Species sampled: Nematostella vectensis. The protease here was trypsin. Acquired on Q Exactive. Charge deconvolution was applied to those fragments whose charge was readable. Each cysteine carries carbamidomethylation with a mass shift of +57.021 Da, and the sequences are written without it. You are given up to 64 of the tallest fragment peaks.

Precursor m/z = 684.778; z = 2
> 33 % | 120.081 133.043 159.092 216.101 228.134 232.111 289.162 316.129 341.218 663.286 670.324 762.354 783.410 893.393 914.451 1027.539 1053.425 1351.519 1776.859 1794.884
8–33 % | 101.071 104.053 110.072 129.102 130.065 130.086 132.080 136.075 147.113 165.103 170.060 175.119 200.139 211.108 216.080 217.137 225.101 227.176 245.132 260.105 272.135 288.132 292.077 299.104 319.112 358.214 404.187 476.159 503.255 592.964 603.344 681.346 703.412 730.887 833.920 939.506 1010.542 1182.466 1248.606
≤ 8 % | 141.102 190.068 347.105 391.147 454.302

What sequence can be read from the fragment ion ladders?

The neutral mass is 1367.541 Da for the 2+ precursor at m/z 684.778.

With water plus a proton (19.018) as the starting point, the y ladder from the C-terminus reads:
y1 175.119: +156.101 = R
y2 289.162: +114.043 = N
y3 404.187: +115.025 = D
y4 503.255: +99.068 = V
y5 663.286: +160.031 = C(+57.02)
y6 762.354: +99.068 = V
y7 893.393: +131.039 = M
y8 1053.425: +160.032 = C(+57.02)
y9 1182.466: +129.041 = E
Going from the last y ion to the whole peptide (MH+): 186.08 = W

Take a proton (1.007) as the start and read the b series from the N-terminus:
b2 316.129: +315.122 = a mass that would fit E + W
b3 476.159: +160.030 = C(+57.02)

The assignment is WECMVCVDNR, and calculation gives its mass as 1367.542 Da.

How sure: 0.99
Matched peaks: 104.05 -> M immonium, 133.04 -> C(cam) immonium, 159.09 -> W immonium, 175.12 -> y1, 272.14 -> y2-NH3, 288.13 -> a2, 289.16 -> y2, 316.13 -> b2, 391.15 -> internal CMV, 404.19 -> y3, 476.16 -> b3, 503.26 -> y4, 663.29 -> y5, 762.35 -> y6, 893.39 -> y7, 1053.43 -> y8, 1182.47 -> y9